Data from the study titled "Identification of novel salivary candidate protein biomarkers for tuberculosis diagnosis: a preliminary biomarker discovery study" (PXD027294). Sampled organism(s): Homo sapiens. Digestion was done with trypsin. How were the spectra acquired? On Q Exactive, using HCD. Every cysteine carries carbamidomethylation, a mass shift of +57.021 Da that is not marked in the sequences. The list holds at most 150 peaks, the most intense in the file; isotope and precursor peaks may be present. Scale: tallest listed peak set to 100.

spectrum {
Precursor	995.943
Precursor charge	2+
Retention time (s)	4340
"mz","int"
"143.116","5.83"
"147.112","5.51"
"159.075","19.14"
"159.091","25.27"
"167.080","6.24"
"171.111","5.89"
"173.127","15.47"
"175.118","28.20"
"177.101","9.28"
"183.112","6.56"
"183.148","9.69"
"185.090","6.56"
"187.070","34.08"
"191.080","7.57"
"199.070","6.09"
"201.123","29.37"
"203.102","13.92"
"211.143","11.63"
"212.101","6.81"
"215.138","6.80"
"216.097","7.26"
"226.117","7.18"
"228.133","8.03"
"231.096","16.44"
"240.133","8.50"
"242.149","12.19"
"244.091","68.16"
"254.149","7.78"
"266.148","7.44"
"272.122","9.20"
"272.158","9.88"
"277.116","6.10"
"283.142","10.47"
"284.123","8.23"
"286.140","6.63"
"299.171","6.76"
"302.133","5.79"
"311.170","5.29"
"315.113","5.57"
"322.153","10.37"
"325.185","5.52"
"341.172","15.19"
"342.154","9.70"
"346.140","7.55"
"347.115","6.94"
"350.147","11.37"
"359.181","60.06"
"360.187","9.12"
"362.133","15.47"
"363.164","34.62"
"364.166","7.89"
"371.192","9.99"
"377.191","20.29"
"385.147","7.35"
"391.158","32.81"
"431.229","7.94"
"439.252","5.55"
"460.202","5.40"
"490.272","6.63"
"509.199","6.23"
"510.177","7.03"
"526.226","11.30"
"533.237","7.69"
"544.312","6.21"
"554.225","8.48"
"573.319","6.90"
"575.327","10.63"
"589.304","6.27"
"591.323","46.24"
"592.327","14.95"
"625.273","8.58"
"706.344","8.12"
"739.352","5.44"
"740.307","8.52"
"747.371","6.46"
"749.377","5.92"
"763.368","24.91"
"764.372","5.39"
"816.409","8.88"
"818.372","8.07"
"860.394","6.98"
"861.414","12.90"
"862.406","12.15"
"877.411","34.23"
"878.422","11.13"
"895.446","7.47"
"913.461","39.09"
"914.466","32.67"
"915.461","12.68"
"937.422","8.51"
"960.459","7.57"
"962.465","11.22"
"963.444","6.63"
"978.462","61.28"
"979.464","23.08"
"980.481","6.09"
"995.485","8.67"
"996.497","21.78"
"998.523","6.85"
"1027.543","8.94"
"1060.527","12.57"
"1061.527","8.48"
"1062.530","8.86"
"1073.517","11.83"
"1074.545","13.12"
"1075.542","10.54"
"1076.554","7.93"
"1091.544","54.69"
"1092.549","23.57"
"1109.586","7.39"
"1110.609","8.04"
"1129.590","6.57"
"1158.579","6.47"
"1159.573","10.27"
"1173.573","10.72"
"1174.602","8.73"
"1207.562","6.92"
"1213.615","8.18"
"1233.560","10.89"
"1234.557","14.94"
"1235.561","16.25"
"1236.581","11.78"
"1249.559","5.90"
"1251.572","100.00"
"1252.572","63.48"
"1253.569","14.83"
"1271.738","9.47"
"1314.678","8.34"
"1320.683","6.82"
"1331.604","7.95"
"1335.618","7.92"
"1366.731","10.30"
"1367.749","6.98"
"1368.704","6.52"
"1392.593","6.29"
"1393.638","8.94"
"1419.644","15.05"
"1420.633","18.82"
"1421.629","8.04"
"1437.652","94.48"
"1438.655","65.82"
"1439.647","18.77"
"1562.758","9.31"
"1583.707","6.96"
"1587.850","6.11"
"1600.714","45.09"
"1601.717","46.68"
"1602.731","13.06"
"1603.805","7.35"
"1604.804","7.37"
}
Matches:
1) DAGFYWCLTNGDTLW(+15.99)R	90%
Elemental formula: C90H123N23O27S; Intensity explained: 58%; Bonds covered: 14 of 15; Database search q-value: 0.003; Source protein: Polymeric immunoglobulin receptor (PIGR, P01833); Organism: Homo sapiens; Precursor neutral mass: 1989.871 Da; Residues the ladder does not order: D1-A2
Fragment annotation: 1251.572 -> y10, 1437.652 -> y11, 244.091 -> b3, 1438.655 -> y11 M+1, 1252.572 -> y10 M+1, 978.462 -> y8, 359.181 -> y2-H2O, 1091.544 -> y9, 1601.717 -> y12 M+1, 591.323 -> y4, 1600.714 -> y12, 363.164 -> a4, 877.411 -> y7, 187.070 -> b2, 391.158 -> b4, 175.118 -> y1, 159.091 -> imm. W, 763.368 -> y6, 1092.549 -> y9 M+1, 979.464 -> y8 M+1, 377.191 -> y2, 159.075 -> a2, 1420.633 -> y11-NH3, 1439.647 -> y11 M+2, 1235.561 -> y10-NH3 M+1, 1419.644 -> y11-H2O, 592.327 -> y4 M+1, 1234.557 -> y10-NH3, 1253.569 -> y10 M+2, 1602.731 -> y12 M+2, 350.147 -> internal YW, 526.226 -> a5, 1233.560 -> y10-H2O, 322.153 -> internal YW-CO, 360.187 -> y2-H2O M+1, 740.307 -> b6, 554.225 -> b5, 706.344 -> y5, 1421.629 -> y11-NH3 M+1, 364.166 -> a4 M+1, 960.459 -> y8-H2O, 216.097 -> a3, 510.177 -> internal YWC, 860.394 -> y7-NH3, 347.115 -> internal WC, 573.319 -> y4-H2O, 215.138 -> internal LT, 490.272 -> y3, 460.202 -> internal WCL, 764.372 -> y6 M+1